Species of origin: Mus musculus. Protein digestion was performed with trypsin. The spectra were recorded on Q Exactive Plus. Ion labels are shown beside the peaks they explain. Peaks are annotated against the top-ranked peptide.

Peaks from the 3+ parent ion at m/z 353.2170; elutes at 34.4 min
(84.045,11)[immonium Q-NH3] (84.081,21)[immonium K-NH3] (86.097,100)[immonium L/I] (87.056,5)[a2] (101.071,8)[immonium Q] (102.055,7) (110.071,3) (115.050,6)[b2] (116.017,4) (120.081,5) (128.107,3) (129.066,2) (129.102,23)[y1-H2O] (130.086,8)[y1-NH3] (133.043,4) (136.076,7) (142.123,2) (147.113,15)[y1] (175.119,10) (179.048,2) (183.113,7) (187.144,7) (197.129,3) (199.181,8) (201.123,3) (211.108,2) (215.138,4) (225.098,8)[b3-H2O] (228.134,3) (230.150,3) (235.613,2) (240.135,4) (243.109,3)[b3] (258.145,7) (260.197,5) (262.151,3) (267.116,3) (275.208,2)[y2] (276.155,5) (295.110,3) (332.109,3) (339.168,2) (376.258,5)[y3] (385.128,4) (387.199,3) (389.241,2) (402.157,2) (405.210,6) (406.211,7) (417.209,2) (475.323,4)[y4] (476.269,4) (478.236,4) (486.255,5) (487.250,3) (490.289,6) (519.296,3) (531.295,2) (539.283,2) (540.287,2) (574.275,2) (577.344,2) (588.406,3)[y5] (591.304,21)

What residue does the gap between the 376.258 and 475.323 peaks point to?
Taking the difference yields 99.065, in agreement with valine (V), residue mass 99.068.

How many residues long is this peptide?
It contains 10 residues.

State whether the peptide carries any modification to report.
No, nothing to report.

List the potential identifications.
GGQVQIVTKK
Probability: 99%
Alternative assignments: none

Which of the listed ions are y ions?
y1, y2, y3, y4 and y5.

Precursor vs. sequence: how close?
Against the calculated m/z of 353.2170, the error is 0.0 ppm.

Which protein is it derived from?
Microtubule-associated protein 2 (Map2, P20357), residues 1690 to 1699.